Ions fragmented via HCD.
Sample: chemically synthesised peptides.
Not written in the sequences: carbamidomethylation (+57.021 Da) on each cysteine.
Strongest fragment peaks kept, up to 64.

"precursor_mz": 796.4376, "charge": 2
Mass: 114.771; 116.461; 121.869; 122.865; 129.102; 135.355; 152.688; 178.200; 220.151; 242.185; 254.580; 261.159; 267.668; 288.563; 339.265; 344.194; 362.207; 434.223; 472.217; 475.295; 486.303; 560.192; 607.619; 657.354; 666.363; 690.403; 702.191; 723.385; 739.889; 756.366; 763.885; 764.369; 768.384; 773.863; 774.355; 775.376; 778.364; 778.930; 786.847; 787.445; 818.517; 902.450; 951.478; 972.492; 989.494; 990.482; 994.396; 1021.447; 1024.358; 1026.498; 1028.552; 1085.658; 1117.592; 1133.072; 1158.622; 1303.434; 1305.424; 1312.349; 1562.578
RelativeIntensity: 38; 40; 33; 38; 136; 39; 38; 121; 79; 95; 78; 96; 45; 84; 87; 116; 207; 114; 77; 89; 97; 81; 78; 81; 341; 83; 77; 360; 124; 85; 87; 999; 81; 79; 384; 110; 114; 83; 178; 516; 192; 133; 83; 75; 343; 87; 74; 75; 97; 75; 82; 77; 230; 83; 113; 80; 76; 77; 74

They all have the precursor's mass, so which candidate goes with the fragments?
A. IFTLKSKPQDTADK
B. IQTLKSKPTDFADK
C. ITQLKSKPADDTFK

A
Matching b and y ions: 12 for A, 2 for B and 2 for C.

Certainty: 0.99
Peak identities: 434.223 is y4; 774.355 is y7; 902.450 is y8; 989.494 is y9; 1117.592 is y10; 666.363 is y12^2; 739.889 is y13^2; 261.159 is b2; 362.207 is b3; 475.295 is b4; 818.517 is b7; 723.385 is b13^2; 129.102 is y1-H2O; 756.366 is y7-H2O; 344.194 is b3-H2O; 657.354 is b12-NH3^2; 787.445 is parent-H2O^2; 242.185 is int(LK)